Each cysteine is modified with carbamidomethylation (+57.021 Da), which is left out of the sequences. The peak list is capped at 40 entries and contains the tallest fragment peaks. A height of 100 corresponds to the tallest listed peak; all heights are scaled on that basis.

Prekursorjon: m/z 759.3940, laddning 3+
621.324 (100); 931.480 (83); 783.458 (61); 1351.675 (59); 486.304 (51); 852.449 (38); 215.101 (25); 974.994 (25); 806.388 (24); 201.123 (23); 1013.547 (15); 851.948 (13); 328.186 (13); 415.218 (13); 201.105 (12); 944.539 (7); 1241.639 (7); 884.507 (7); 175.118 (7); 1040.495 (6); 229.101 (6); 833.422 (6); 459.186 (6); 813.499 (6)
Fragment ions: 806.388 is y8, 1040.495 is y10 +SF, 1351.675 is y13 +PTL, 833.422 is y16++ +ADK, 931.480 is y18++ +PV, 974.994 is y19++ +S, 215.101 is b2 +VD, 328.186 is b3 +I, 415.218 is b4 +S, 201.123 is internal IS
Rank 1: VDISPVADKPTLSFGSADIESK - 0.90
Mods: none | Elemental formula: C100H162N24O36 | Matched intensity: 45% | Cleavages seen: 7 of 21 | From protein: Surface adhesion protein (PP_0168, Q88RG2) | Location: 7814-7835 | Protein's organism: Pseudomonas putida | Observed mass: 2275.160 Da | Residues whose order the peaks leave open: V1-D2, P5-V6, A7-K9, P10-L12, S13-F14, G15-K22

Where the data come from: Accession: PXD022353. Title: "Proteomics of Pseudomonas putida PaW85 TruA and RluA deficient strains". Biological source: Pseudomonas putida KT2440. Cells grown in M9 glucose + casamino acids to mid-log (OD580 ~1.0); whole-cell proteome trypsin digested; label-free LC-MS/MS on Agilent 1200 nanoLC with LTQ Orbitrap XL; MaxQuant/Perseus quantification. Sample conditions: strain: PaW85 (KT2440 isogenic); material: whole cells; genotype: truA deletion; medium: M9 glucose + casamino acids; time: mid-log phase. Enzymatic digestion was performed using trypsin. Data were collected on LTQ Orbitrap XL.